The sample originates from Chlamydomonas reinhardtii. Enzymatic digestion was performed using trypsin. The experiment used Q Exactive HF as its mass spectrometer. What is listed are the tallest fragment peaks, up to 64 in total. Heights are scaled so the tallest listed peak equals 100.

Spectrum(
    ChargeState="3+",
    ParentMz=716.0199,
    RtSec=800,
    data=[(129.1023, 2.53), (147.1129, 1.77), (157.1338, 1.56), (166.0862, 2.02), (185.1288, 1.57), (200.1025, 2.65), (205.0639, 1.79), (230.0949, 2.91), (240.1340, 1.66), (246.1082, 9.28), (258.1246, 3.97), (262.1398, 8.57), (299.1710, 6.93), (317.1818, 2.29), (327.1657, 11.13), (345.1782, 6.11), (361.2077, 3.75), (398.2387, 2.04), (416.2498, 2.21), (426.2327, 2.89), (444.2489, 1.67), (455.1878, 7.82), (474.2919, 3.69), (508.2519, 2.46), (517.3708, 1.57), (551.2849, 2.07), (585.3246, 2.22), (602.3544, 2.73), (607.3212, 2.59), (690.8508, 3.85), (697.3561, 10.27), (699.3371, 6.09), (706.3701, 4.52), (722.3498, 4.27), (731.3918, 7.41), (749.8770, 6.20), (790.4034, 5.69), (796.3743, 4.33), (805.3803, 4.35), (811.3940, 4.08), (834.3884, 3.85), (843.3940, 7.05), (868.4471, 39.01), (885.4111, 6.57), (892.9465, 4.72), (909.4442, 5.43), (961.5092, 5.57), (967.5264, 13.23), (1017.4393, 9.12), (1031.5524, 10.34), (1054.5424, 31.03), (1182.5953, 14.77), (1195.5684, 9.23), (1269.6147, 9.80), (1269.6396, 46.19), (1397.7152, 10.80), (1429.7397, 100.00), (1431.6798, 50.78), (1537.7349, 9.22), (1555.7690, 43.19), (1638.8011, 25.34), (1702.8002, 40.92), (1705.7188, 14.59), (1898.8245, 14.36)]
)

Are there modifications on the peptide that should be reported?
Yes, record oxidation on M6.

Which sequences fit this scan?
SGTVVM(+15.99)GTQSQSVHEQLVDK (0.99)

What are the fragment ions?
129.1023 [y1-H2O], 147.1129 [y1], 205.0639 [M(+15.99)G internal], 246.1082 [b3], 262.1398 [y2], 317.1818 [a4], 327.1657 [b4-H2O], 345.1782 [b4], 361.2077 [y3], 416.2498 [a5], 426.2327 [b5-H2O], 444.2489 [b5], 474.2919 [y4], 508.2519 [HEQL internal], 585.3246 [y5-NH3], 602.3544 [y5], 731.3918 [y6], 749.8770 [y13²⁺], 843.3940 [y15-NH3²⁺], 868.4471 [y7], 967.5264 [y8], 1054.5424 [y9], 1182.5953 [y10], 1269.6396 [y11], 1397.7152 [y12], 1555.7690 [y14], 1638.8011 [y15-CH4SO], 1702.8002 [y15]

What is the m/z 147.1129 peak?
The ion y1 accounts for m/z 147.1129: the last residue (K), charge 1+.